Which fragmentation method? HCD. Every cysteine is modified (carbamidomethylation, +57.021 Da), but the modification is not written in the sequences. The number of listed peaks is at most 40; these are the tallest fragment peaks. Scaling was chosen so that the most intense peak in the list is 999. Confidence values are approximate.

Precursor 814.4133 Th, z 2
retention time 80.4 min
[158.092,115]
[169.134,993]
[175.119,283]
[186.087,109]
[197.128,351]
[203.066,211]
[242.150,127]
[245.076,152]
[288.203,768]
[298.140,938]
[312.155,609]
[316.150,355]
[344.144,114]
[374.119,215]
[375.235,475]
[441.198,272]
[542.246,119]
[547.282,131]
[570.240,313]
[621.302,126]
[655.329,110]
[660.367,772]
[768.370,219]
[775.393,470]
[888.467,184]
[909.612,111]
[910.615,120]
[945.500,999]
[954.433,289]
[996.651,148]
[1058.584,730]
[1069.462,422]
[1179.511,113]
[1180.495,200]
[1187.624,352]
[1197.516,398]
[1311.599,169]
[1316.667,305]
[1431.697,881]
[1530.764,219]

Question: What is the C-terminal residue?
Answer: Arginine, R.

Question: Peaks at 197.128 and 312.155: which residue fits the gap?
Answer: A residue mass of 115.027, that of aspartate (D), matches the observed gap of 115.027.

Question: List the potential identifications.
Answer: PVDEELGLDLGDLSR (99%)

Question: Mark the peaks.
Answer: 158.092 = y1-NH3 | 169.134 = a2 | 175.119 = y1 | 197.128 = b2 | 245.076 = int DE | 298.140 = int DLS-H2O | 312.155 = b3 | 316.150 = int DLS | 344.144 = int VDE | 374.119 = int DEE | 375.235 = y3 | 441.198 = b4 | 542.246 = a5 | 547.282 = y5 | 570.240 = b5 | 660.367 = y6 | 775.393 = y7 | 945.500 = y9 | 1058.584 = y10 | 1187.624 = y11 | 1316.667 = y12 | 1431.697 = y13 | 1530.764 = y14

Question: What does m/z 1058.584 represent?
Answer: m/z 1058.584, ion y10, the last 10 residues (LGLDLGDLSR), charge 1+.

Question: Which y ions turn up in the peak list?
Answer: y1, y3, y5, y6, y7, y9, y10, y11, y12, y13 and y14.

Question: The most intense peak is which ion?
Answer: m/z 945.500 is assigned as y9, that is, the last 9 residues (GLDLGDLSR), charge 1+.